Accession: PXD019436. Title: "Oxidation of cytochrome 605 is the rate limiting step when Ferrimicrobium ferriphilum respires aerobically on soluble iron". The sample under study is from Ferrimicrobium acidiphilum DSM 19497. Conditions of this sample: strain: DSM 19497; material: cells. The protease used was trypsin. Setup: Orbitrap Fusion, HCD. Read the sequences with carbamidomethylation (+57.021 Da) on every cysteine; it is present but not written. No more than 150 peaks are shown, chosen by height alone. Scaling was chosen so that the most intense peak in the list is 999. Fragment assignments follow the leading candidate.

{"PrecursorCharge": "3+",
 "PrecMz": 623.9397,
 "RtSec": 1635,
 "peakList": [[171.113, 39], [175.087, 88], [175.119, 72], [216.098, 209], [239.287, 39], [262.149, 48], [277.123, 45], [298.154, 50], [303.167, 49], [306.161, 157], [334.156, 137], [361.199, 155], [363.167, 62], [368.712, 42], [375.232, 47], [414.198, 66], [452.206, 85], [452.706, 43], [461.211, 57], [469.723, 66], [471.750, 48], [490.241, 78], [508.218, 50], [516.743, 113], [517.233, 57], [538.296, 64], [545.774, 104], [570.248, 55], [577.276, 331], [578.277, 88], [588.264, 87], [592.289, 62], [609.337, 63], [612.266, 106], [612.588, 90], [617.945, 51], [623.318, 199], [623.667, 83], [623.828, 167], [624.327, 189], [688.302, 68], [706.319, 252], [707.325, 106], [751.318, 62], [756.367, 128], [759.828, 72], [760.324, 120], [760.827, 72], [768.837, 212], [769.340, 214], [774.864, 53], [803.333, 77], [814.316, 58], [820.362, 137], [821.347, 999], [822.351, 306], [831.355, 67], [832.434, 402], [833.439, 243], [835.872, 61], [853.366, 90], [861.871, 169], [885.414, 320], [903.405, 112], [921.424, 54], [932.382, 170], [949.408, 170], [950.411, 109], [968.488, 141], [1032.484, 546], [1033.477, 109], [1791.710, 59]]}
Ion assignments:
175.119	y1
361.199	y2
490.241	y3
821.347	y6
949.408	y7
768.837	y12²⁺
861.871	y13²⁺
334.156	b2
577.276	b4
706.319	b5
820.362	b6
921.424	b7
461.211	b7²⁺
932.382	y7-NH3
759.828	y12-H2O²⁺
760.324	y12-NH3²⁺
853.366	y13-NH3²⁺
688.302	b5-H2O
803.333	b6-NH3
903.405	b7-H2O
452.206	b7-H2O²⁺
306.161	a2
617.945	p-H2O³⁺
216.098	int. NT
452.706	b7-H2O²⁺ iso1
578.277	b4 iso1
707.325	b5 iso1
760.827	y12-NH3²⁺ iso1
769.340	y12²⁺ iso1
822.351	y6 iso1
950.411	y7 iso1
Top candidate: FWKDENTQDESEWR
Assignment confidence: near certain
Other contenders: n/a
Precursor mass error: +0.4 ppm; Precursor neutral mass: 1868.797 Da